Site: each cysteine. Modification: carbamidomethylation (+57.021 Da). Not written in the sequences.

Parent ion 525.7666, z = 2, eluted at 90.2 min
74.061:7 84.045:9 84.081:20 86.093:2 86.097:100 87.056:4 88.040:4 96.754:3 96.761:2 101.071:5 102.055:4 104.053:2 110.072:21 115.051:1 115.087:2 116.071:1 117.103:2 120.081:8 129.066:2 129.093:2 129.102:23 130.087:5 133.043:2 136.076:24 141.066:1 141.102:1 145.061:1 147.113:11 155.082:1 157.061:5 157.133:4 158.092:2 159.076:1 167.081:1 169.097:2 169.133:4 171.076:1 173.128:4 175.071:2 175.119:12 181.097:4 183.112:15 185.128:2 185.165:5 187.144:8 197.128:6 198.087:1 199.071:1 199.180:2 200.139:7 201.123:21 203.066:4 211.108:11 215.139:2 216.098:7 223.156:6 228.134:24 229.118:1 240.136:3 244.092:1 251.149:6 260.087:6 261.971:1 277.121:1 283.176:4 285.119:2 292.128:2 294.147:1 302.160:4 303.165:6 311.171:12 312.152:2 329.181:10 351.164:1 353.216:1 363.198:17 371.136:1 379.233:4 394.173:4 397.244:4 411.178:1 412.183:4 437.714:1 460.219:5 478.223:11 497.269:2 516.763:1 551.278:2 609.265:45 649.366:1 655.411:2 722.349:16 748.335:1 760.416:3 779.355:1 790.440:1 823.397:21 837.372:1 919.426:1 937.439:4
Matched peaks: y1 = 175.119, y3 = 363.198, y4 = 478.223, y5 = 609.265, y6 = 722.349, y7 = 823.397, y8 = 937.439, b2 = 228.134, b3 = 329.181, y1-NH3 = 158.092, y4-H2O = 460.219, y8-H2O = 919.426, b2-NH3 = 211.108, b3-H2O = 311.171, b3-NH3 = 312.152, a2 = 200.139, parent-H2O^2+ = 516.763, int DS-CO = 175.071, int TI-CO = 187.144, int TI-H2O = 197.128, int NT-H2O = 198.087, int DS = 203.066, int TI = 215.139, int NT = 216.098, T immonium = 74.061, L/I immonium = 86.097, N immonium = 87.056, D immonium = 88.040, M immonium = 104.053
Peptide matches:
1. LNTIMDSTR: 0.65
2. INTIMDSTR: 0.30
Mass alone cannot separate the I and L versions.
Neutral mass: 1049.519 Da

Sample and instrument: Organism(s): Trichoplax sp. H2. The digestion used trypsin. Fragmentation: HCD; instrument: Q Exactive.